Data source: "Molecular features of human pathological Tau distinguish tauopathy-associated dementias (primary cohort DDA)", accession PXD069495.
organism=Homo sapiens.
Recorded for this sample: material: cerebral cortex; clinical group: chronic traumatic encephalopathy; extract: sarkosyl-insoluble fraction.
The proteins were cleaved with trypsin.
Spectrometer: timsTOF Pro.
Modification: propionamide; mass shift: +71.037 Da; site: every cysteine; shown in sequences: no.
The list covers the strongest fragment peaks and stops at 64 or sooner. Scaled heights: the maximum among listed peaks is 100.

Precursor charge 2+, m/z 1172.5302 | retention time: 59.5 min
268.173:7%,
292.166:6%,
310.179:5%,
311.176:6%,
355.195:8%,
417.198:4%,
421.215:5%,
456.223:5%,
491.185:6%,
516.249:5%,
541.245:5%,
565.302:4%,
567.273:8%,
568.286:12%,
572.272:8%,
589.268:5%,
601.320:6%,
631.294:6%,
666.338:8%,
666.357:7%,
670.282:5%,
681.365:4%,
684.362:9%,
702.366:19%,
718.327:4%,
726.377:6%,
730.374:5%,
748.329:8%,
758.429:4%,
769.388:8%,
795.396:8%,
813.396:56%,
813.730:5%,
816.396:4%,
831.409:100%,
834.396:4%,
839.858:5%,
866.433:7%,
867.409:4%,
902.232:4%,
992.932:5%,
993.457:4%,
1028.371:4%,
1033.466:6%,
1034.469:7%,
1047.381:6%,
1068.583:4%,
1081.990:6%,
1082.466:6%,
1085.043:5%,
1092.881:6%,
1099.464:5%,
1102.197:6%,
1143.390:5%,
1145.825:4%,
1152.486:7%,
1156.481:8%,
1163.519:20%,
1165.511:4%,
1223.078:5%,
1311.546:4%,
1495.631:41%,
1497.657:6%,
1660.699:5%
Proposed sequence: TATSLDLEW[Oxidation]DNSEAEVQEYK
P(correct): 35%
Not ruled out: none
Observed mass: 2343.046 Da
Ion assignments:
292.166 y2-H2O
310.179 y2
417.198 int(TSLD)
421.215 y3-H2O
567.273 y4
666.338 y5
684.362 b7-H2O
702.366 b7
748.329 y12-H2O^2
795.396 y6
813.396 b8-H2O
831.409 b8
866.433 y7
1033.466 b9
1034.469 b9 isotope
1163.519 precursor-H2O^2
1311.546 y11
1495.631 y12-H2O
1660.699 b15-H2O